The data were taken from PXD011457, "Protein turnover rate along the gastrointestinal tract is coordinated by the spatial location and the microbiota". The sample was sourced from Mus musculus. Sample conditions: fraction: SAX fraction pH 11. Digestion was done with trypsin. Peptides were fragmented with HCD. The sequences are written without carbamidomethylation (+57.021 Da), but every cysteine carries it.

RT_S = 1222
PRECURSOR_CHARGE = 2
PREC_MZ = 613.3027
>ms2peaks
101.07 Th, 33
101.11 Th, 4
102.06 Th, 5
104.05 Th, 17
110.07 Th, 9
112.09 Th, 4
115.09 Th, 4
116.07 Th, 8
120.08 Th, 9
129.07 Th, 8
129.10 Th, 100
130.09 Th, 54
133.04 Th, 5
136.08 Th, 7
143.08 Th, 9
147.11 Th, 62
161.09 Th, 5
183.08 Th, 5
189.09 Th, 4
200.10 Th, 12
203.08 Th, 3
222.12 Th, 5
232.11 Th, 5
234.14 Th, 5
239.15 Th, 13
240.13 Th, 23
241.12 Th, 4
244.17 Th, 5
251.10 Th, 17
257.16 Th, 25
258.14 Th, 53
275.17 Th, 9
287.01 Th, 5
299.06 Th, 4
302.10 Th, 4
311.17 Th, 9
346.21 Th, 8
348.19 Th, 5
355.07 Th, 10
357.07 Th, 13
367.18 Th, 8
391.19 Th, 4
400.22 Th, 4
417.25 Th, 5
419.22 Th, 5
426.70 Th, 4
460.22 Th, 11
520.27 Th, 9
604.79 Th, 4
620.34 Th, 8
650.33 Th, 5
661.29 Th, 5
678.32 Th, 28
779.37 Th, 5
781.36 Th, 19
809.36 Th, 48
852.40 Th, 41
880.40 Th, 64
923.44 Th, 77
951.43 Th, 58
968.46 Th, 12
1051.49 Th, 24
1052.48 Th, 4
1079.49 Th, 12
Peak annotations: 129.10: y1-H2O, 923.44: a9, 880.40: b8, 147.11: y1, 951.43: b9, 130.09: y1-NH3, 258.14: y2-NH3, 809.36: b7, 852.40: a8, 101.07: immonium Q, 678.32: b6, 257.16: y2-H2O, 1051.49: a10, 781.36: a7, 104.05: immonium M, 1079.49: b10, 200.10: internal AQ, 460.22: b4, 275.17: y2, 143.08: internal AA, 120.08: immonium F, 346.21: y3, 417.25: y4, 650.33: a6, 161.09: a2, 661.29: b6-NH3, 115.09: internal AA-CO, 112.09: immonium R-NH3, 400.22: y4-NH3, 189.09: b2, 604.79: p-NH3++, 101.11: immonium K, 203.08: internal MA
Putative peptide: STDRAFMAAQK (secure)
Modified residues: none | Molecular formula: C51H84N16O17S | Error: -1.0 ppm | Share of listed intensity explained: 78% | Protein's organism: Mus musculus